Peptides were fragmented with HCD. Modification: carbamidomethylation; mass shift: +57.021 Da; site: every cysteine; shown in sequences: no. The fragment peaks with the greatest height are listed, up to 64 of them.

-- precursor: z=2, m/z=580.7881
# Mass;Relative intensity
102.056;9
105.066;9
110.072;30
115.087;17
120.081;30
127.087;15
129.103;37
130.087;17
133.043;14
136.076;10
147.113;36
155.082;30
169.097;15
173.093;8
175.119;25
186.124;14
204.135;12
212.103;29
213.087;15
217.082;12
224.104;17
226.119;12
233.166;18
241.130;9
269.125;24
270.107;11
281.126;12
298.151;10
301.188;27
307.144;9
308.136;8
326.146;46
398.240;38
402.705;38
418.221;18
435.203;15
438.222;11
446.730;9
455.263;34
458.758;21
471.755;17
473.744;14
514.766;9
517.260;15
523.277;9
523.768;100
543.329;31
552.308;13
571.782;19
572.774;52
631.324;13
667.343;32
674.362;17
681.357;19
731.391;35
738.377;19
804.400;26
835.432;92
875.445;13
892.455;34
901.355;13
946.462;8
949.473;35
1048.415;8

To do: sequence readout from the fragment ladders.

The neutral mass of the precursor (m/z 580.7881, 2+) is 1159.562 Da.

y ions read from the C-terminal end; the starting point is water plus a proton (19.018):
y1 147.113: +128.095 = K
y2 204.135: +57.022 = G
y3 301.188: +97.053 = P
y4 398.240: +97.052 = P
y5 455.263: +57.023 = G
y7 681.357: +226.094 = a mass that would fit E + P
y8 738.377: +57.020 = G
y9 835.432: +97.055 = P
y10 892.455: +57.023 = G
y11 949.473: +57.018 = G
Remainder from the last y ion to MH+: 211.10 = a mass that would fit N + P

For the b series, read from the N-terminus and start from a proton (1.007):
b? 212.103: +211.096 = a mass that would fit N + P
b? 269.125: +57.022 = G
b? 326.146: +57.021 = G

The steps fix [211.096 Da]GGPG[226.094 Da]GPPGK, where a mass stands for residues that they leave open.

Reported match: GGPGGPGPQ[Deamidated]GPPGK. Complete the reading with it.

The gap of 211.096 is GGP, calculated 211.096.
The gap of 226.094 is PQ[Deamidated], calculated 226.095.
Its calculated mass is 1159.562 Da, and the precursor gives 1159.562.

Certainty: confident
Peaks accounted for:
| m/z | ion |
|---|---|
| 147.113 | y1+ |
| 204.135 | y2+ |
| 301.188 | y3+ |
| 398.240 | y4+ |
| 455.263 | y5+ |
| 681.357 | y7+ |
| 738.377 | y8+ |
| 835.432 | y9+ |
| 418.221 | y9++ |
| 892.455 | y10+ |
| 446.730 | y10++ |
| 949.473 | y11+ |
| 523.768 | y12++ |
| 212.103 | b3+ |
| 269.125 | b4+ |
| 326.146 | b5+ |
| 129.103 | y1-H2O+ |
| 130.087 | y1-NH3+ |
| 186.124 | y2-H2O+ |
| 438.222 | y10-NH3++ |
| 308.136 | b5-H2O+ |
| 241.130 | a4+ |
| 298.151 | a5+ |
| 571.782 | prec-H2O++ |
| 127.087 | GP-CO internal |
| 155.082 | GP internal |